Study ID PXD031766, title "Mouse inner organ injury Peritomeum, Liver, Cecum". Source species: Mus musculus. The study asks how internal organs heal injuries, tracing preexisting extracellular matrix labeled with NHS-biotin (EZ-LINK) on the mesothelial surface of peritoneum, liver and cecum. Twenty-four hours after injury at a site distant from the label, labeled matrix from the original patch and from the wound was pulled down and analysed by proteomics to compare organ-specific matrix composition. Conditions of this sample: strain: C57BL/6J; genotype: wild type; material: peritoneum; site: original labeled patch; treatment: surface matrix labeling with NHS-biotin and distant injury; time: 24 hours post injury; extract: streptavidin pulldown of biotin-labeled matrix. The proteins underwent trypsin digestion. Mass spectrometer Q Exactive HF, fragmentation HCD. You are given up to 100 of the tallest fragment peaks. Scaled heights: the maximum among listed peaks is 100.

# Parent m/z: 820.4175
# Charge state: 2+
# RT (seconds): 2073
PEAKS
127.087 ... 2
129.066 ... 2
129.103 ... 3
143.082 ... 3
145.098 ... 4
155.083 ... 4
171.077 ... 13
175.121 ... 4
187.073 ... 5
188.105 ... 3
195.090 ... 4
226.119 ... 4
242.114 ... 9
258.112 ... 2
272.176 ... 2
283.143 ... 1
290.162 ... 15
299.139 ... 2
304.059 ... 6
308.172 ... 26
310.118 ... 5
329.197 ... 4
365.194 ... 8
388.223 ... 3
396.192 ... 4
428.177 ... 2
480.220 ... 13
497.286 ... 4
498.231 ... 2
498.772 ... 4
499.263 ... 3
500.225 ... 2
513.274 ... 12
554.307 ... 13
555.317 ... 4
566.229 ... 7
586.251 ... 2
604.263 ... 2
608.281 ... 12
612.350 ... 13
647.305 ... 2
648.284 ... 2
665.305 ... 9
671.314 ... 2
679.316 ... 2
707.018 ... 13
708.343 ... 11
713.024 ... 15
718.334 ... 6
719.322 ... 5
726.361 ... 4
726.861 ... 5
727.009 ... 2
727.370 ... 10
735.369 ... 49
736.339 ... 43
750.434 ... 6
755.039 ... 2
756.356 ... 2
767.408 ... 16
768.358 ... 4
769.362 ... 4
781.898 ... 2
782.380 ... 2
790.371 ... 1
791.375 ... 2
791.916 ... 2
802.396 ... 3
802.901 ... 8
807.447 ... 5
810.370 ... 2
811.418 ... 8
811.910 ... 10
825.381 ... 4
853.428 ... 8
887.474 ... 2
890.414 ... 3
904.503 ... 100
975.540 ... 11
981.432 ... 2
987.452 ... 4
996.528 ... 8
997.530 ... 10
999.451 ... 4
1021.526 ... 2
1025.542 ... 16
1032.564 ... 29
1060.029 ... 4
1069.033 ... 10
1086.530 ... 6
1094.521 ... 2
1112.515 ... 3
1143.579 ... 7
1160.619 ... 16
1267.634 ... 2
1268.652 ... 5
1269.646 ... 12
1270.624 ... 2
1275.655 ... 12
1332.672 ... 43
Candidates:
1. GLHGDQGAPGPVGPAGPR | 0.99
Modifications: none
Formula: C70H110N24O22
Monoisotopic mass: 1638.8227 Da
Mass error: -1.3 ppm
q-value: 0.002
Protein: Collagen alpha-2(I) chain (Col1a2, Q01149)
Location: 1042-1059
Protein's organism: Mus musculus
Order taken from the database: P14-A15
Interpreted peaks:
mz,ion
127.09,internal-PG-CO
129.07,internal-GA
155.08,internal-PG
175.12,y1
195.09,internal-HG
226.12,internal-GAP
272.18,y2
283.14,internal-GAPG
290.16,b3-H2O
308.17,b3
310.12,internal-HGD
329.20,y3
365.19,b4
480.22,b5
497.29,y5
554.31,y6
608.28,b6
648.28,b7-NH3
665.31,b7
708.34,a8
718.33,b8-H2O
719.32,b8-NH3
726.36,y16-H2O++
726.86,y16-NH3++
735.37,y16++
736.34,b8
750.43,y8
791.92,y17++
807.45,y9
811.42,p-H2O++
811.91,p-NH3++
887.47,y10-NH3
890.41,b10
904.50,y10
975.54,y11
987.45,b11
1032.56,y12
1086.53,b12
1143.58,y13-NH3
1160.62,y13
1275.66,y14
1332.67,y15